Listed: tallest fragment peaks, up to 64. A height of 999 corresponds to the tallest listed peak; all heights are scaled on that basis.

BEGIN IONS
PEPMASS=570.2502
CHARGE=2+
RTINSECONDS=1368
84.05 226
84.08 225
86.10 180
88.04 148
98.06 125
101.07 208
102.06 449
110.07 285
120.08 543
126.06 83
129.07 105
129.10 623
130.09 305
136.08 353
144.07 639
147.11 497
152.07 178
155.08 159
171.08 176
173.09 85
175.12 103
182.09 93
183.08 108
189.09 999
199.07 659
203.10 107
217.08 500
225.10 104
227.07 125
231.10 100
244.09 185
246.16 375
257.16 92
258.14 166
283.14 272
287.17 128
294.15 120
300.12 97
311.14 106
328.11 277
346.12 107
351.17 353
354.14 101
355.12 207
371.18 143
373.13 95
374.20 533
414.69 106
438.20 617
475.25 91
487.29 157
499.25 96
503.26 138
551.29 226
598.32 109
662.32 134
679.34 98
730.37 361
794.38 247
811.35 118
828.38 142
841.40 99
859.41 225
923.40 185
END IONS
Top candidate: DTEDQISGM(+15.99)K (confidence 99%)
Modified residues: oxidation on M9
Elemental formula: C44H74N12O21S
Precursor error: +4.1 ppm
Explained intensity: 59%
Cleavages seen: 8 of 9
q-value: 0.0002
Taxon: Caenorhabditis elegans
Fragment matches: 189.09 -> a2+, 199.07 -> b2-H2O+, 129.10 -> y1-H2O+, 438.20 -> y4+, 374.20 -> y4-CH4SO+, 217.08 -> b2+, 147.11 -> y1+, 102.06 -> immonium E, 730.37 -> y7-CH4SO+, 351.17 -> y3+, 130.09 -> y1-NH3+, 328.11 -> b3-H2O+, 794.38 -> y7+, 84.05 -> immonium E-H2O, 551.29 -> y5+, 84.08 -> immonium K-NH3, 101.07 -> immonium Q, 355.12 -> internal-EDQ-H2O, 86.10 -> immonium L/I, 258.14 -> internal-ISG, 487.29 -> y5-CH4SO+, 88.04 -> a1+, 662.32 -> y6-NH3+, 287.17 -> y3-CH4SO+, 294.15 -> y2+, 346.12 -> b3+, 679.34 -> y6+, 373.13 -> internal-EDQ

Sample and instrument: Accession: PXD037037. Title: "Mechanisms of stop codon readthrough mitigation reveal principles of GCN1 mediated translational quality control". The study's record names Caenorhabditis elegans and Homo sapiens. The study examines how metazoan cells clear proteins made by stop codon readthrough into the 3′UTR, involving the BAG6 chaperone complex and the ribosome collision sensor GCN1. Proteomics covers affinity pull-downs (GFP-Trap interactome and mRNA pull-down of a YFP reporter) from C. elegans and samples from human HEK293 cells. Digestion: trypsin. Instrument: Q Exactive HF, HCD.